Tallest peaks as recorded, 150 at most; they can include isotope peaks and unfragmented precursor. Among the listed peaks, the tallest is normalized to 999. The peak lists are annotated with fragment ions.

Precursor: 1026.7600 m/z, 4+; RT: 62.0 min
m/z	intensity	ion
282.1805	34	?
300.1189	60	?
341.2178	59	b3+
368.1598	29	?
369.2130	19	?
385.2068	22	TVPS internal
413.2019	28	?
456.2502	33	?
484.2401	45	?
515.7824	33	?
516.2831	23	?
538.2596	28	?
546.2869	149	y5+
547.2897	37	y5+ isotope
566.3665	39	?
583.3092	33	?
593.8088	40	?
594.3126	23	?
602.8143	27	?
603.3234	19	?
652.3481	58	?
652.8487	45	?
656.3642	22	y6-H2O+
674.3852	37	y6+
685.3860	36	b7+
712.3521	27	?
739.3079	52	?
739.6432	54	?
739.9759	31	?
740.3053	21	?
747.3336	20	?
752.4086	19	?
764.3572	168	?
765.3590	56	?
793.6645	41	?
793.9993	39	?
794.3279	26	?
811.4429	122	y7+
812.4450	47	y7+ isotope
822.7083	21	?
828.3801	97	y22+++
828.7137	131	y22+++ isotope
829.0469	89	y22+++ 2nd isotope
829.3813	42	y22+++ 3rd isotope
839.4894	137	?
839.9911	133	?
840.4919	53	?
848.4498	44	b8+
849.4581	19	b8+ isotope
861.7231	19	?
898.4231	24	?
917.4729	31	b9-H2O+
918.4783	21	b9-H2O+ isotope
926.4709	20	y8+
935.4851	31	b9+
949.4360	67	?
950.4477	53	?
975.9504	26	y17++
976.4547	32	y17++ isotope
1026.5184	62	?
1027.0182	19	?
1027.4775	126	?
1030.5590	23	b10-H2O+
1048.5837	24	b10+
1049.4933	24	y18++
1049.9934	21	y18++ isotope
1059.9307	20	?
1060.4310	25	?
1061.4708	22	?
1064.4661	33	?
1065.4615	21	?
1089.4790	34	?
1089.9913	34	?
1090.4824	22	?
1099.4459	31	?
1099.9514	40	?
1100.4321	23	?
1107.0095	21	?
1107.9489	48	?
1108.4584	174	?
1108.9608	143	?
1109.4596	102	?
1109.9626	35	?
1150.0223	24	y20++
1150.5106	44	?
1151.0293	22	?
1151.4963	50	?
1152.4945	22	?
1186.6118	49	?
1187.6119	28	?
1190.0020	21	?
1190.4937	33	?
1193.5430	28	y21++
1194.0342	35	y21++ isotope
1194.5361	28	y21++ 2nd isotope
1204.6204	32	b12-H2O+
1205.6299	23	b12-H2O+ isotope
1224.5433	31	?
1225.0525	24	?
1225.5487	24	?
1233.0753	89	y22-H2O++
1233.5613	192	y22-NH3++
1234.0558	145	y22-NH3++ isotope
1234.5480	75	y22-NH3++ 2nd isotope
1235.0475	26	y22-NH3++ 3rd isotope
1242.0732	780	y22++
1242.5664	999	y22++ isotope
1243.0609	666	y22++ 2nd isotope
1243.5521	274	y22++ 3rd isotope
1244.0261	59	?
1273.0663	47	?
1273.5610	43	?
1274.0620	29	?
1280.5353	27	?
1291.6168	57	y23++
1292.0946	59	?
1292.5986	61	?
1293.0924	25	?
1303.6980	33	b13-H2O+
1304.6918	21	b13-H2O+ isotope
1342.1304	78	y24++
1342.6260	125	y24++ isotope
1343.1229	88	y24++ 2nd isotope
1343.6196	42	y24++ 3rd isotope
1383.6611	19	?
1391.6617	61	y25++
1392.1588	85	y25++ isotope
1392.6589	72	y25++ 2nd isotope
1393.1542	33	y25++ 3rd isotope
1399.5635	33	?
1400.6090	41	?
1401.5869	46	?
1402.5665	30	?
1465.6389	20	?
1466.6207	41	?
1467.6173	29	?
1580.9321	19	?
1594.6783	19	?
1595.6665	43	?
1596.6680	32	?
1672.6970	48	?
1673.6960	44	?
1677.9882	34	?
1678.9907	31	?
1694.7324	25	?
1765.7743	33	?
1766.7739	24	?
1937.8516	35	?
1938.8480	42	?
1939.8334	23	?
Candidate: VLQSSGLYSLSSVVTVPSSNFGTQTYTC[Carbamidomethyl]NVDHKPSNTK isolated at M+1
Chance of being right: 0.90
Not ruled out: none in contention
Mods: carbamidomethylation on C28 | Theoretical neutral mass: 4101.9953 Da | Share of listed intensity explained: 56% | Bond coverage: 17 of 37 | Order not fixed by the main ion series: V1-Q3, S4-L7, S11-V13, S19-N20, G22-V30, P34-K38

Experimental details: Sample: Homo sapiens. The fragmentation method was HCD.